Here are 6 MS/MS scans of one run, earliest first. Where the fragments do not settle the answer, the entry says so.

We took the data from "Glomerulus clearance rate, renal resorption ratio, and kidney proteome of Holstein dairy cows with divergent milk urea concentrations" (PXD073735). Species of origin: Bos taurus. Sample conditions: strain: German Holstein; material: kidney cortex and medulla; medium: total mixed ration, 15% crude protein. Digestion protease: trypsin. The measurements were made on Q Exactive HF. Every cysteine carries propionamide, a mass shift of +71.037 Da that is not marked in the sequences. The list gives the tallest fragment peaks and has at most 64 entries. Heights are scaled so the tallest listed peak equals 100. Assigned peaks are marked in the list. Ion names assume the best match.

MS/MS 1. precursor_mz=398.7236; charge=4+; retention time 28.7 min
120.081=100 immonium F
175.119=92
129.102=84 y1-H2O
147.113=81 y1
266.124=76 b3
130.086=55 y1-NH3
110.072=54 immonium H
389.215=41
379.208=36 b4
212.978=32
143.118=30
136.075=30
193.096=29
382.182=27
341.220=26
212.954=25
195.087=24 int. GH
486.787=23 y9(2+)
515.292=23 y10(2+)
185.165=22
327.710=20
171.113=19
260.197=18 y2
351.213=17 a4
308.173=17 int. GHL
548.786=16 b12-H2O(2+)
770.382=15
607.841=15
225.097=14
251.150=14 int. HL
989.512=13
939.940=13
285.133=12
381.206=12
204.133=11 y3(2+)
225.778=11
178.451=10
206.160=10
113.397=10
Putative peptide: AGHLPSGPRPGSAFIK
Est. probability: 90%
Alternatives: n/a

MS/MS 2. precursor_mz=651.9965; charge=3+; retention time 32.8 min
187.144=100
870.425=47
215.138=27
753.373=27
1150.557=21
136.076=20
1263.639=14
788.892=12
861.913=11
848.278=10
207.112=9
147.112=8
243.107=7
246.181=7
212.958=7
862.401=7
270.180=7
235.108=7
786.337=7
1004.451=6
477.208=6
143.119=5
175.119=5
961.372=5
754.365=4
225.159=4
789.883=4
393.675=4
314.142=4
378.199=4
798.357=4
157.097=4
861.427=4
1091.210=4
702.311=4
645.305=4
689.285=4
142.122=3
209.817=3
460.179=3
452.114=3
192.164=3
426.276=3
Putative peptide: none found

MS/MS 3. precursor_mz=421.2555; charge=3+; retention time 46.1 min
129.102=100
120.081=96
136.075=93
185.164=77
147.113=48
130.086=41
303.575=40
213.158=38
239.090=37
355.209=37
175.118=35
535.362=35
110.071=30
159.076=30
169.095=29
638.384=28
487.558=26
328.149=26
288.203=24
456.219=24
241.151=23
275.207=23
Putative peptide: no reliable match

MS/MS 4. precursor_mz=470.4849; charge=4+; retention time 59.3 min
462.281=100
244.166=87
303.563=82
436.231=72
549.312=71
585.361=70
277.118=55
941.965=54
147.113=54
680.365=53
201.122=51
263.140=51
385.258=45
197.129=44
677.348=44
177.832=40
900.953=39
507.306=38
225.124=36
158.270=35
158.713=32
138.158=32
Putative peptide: unknown

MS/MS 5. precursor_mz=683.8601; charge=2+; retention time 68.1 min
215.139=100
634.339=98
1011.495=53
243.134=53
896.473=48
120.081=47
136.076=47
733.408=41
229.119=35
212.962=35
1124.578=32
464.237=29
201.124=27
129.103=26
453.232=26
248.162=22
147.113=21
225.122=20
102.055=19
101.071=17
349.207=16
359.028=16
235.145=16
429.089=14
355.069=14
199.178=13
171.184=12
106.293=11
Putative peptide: not identified

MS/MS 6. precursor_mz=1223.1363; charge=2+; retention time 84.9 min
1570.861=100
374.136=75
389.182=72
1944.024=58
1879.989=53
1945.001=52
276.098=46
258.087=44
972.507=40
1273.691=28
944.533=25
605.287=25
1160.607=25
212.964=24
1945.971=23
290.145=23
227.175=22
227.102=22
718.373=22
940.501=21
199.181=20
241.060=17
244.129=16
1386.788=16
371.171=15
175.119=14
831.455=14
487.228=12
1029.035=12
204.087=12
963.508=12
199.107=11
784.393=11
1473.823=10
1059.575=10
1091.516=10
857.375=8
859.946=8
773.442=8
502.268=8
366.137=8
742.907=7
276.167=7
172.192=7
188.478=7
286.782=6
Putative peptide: unassigned